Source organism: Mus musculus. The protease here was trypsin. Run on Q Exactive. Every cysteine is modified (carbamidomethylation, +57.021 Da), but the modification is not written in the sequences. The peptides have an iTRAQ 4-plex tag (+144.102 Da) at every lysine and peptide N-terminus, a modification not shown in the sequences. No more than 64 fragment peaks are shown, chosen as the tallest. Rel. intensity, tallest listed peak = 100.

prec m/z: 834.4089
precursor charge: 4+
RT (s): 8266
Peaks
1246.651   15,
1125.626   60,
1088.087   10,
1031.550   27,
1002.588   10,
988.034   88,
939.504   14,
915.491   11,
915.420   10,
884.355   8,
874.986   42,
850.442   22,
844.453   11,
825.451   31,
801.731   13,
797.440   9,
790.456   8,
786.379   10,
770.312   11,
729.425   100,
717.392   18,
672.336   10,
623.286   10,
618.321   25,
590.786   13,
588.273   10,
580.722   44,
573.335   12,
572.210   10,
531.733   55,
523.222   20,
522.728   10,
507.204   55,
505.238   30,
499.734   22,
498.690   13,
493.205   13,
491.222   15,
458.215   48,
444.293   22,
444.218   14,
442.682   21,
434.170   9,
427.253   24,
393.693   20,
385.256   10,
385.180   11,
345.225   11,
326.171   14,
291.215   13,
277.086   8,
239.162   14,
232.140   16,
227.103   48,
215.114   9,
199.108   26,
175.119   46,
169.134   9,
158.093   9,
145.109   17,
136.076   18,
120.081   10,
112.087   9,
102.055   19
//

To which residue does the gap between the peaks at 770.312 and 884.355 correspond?
Peak-to-peak difference 114.043; matches asparagine (N), residue mass 114.043.

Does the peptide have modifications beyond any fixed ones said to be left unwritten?
Yes, list phosphorylation on S3 and oxidation on M8.

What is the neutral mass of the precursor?
3333.606 Da. Working: subtract the proton mass 1.00728 from the m/z, then multiply by 4.

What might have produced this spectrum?
RGS[+79.9663]MNNEM[+15.9949]LSPEVGPVRDPLADGVEVLGR
Assignment confidence: almost certain

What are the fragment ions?
E immonium: 102.06
R-NH3 immonium: 112.09
tag ion: 145.11
y1-NH3: 158.09
y1: 175.12
int. PE-CO: 199.11
y2-NH3: 215.11
int. PE: 227.10
y2: 232.14
int. EM[+15.9949]: 277.09
int. PEV: 326.17
y3: 345.23
b6-H3PO4^2+: 393.69
b3-H3PO4: 427.25
b6-NH3^2+: 434.17
b6^2+: 442.68
y4: 444.29
b7-H3PO4^2+: 458.22
b7-NH3^2+: 498.69
b7^2+: 507.20
b8-H3PO4^2+: 531.73
b8-NH3^2+: 572.21
y5: 573.34
b8^2+: 580.72
b9-H3PO4^2+: 588.27
b5-H3PO4: 672.34
y7: 729.43
b5: 770.31
b6-H3PO4: 786.38
y16^2+: 825.45
y8: 844.45
y17^2+: 874.99
b6: 884.36
b7-H3PO4: 915.42
y9: 915.49
y18^2+: 939.50
y19^2+: 988.03
y20^2+: 1031.55
y21^2+: 1088.09
y11: 1125.63

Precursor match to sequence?
The theoretical value, m/z 834.4065, yields a relative error of +2.9 ppm.

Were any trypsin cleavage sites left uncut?
Number missed: 2, directly after R1 and R17.